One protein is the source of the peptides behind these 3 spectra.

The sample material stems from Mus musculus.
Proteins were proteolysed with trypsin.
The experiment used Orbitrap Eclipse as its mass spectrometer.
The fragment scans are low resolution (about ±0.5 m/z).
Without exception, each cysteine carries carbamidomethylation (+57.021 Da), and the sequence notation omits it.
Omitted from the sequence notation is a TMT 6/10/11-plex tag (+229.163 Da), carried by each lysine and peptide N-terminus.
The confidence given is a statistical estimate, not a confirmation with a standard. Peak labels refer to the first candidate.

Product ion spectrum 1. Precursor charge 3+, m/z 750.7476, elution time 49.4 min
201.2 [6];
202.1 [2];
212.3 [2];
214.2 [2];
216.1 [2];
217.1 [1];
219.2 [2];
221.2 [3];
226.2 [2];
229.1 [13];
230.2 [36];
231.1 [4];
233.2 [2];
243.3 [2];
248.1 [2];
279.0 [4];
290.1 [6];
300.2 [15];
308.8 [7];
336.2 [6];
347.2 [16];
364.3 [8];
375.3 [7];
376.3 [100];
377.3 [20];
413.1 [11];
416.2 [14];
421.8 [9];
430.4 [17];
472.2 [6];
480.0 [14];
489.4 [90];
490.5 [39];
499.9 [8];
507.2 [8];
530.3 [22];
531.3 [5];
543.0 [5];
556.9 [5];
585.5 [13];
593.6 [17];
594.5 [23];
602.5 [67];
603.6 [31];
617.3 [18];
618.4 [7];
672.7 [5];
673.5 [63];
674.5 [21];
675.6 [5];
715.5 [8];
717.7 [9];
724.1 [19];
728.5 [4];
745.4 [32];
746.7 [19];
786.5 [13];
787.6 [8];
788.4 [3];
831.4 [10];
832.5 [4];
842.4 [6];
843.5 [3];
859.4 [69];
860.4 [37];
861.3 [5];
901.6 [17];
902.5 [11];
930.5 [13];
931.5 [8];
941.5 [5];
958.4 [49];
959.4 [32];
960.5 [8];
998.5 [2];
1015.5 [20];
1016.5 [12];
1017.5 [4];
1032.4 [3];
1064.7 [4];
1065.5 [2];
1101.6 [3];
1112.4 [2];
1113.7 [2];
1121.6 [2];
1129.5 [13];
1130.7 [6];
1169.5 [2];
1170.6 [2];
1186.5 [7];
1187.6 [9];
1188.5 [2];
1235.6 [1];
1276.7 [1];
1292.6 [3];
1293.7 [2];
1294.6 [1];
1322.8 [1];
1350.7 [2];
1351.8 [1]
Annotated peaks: 376.3 y1 | 489.4 y2 | 602.5 y3 | 673.5 y4 | 786.5 y5 | 901.6 y6 | 1064.7 y7 | 1292.6 y10 | 416.2 b1 | 530.3 b2 | 617.3 b3 | 745.4 b4 | 859.4 b5 | 430.4 b5 2+ | 958.4 b6 | 480.0 b6 2+ | 1015.5 b7 | 1129.5 b8 | 1186.5 b9 | 593.6 b9 2+ | 728.5 b4-NH3 | 842.4 b5-NH3 | 941.5 b6-NH3 | 998.5 b7-NH3 | 724.1 b11-H2O 2+ | 831.4 a5 | 930.5 a6 | 377.3 y1 iso1 | 490.5 y2 iso1 | 531.3 b2 iso1 | 603.6 y3 iso1 | 674.5 y4 iso1 | 787.6 y5 iso1 | 843.5 b5-NH3 iso1 | 860.4 b5 iso1 | 902.5 y6 iso1 | 959.4 b6 iso1 | 1016.5 b7 iso1 | 1065.5 y7 iso1 | 1130.7 b8 iso1 | 1293.7 y10 iso1
What it could be:
1. WNSQNVGNGYDIALIK (0.99)

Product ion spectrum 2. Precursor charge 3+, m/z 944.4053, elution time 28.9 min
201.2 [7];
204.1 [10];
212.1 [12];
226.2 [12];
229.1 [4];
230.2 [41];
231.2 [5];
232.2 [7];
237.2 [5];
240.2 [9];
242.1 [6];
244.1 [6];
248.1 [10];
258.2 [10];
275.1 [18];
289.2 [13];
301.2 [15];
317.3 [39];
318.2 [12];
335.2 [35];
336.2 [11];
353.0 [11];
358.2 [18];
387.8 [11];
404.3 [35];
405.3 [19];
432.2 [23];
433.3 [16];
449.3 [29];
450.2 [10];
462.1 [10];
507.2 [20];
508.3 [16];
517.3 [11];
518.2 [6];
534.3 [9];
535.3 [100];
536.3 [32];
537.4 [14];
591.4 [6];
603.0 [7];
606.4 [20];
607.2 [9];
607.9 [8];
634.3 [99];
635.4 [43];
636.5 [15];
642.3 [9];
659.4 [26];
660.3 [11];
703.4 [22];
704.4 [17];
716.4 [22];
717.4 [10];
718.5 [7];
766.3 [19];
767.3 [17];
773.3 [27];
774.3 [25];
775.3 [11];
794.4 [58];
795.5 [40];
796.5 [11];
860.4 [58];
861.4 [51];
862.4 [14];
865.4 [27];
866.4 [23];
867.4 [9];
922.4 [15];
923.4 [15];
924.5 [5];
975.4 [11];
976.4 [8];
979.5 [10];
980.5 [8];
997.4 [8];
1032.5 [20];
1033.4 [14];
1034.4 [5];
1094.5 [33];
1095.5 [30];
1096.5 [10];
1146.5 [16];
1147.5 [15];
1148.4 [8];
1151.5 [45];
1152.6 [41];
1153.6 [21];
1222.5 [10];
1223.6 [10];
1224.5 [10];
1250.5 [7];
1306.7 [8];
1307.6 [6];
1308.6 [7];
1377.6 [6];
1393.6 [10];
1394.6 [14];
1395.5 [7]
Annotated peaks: 335.2 y2 | 449.3 y3 | 659.4 y5 | 716.4 y6 | 773.3 y7 | 860.4 y8 | 975.4 y9 | 1032.5 y10 | 1146.5 y11 | 1306.7 y12 | 1393.6 y13 | 317.3 b1 | 404.3 b2 | 535.3 b3 | 634.3 b4 | 794.4 b5 | 865.4 b6 | 922.4 b7 | 979.5 b8 | 1094.5 b9 | 1151.5 b10 | 1250.5 b11 | 432.2 y3-NH3 | 642.3 y5-NH3 | 289.2 a1 | 507.2 a3 | 606.4 a4 | 450.2 y3 iso1 | 536.3 b3 iso1 | 635.4 b4 iso1 | 660.3 y5 iso1 | 717.4 y6 iso1 | 976.4 y9 iso1 | 980.5 b8 iso1 | 1033.4 y10 iso1 | 1152.6 b10 iso1 | 1307.6 y12 iso1
What it could be:
1. SSMVCAGGDGVTSSCNGDSGGPLNCR (0.99)

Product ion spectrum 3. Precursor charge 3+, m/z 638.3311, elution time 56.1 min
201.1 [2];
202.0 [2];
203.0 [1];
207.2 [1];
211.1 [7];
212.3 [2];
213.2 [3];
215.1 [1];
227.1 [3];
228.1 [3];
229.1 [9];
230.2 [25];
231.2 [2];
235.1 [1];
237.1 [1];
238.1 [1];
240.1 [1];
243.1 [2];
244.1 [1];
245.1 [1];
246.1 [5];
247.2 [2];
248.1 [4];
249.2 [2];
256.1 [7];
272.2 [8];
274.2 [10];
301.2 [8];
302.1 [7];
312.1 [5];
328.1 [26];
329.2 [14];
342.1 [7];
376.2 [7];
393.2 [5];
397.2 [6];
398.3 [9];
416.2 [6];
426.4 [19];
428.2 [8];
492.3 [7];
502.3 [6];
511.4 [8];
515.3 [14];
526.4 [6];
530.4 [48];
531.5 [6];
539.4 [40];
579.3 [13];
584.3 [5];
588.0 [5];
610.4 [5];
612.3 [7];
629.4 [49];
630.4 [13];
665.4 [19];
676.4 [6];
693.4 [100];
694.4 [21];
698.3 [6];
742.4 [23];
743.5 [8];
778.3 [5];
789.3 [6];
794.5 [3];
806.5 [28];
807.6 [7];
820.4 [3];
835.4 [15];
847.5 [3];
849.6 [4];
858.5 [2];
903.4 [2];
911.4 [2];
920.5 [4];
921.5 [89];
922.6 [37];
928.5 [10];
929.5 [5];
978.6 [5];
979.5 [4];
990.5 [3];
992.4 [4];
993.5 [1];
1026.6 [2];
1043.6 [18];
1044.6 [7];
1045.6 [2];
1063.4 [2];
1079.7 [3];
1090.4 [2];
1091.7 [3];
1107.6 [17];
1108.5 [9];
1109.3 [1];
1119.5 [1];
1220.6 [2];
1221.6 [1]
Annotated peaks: 246.1 y2 | 393.2 y3 | 492.3 y4 | 579.3 y5 | 416.2 b2 | 530.4 b3 | 921.5 b6 | 228.1 y2-H2O | 229.1 y2-NH3 | 376.2 y3-NH3 | 398.3 b2-H2O | 502.3 a3 | 665.4 a4 | 693.4 y6 or b4 | 806.5 y7 or b5 | 1107.6 b7 or y9 | 531.5 b3 iso1 | 922.6 b6 iso1
What it could be:
1. VSNYIDWINSVM[Oxidation]AR (0.99)

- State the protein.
  Chymotrypsin-like elastase family member 2A (Cela2a, P05208).

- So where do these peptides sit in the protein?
  WNSQNVGNGYDIALIK (113-128), SSMVCAGGDGVTSSCNGDSGGPLNCR (200-225), VSNYIDWINSVMAR (257-270).

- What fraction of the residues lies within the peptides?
  Residue count: 56 covered of 271 total (21%).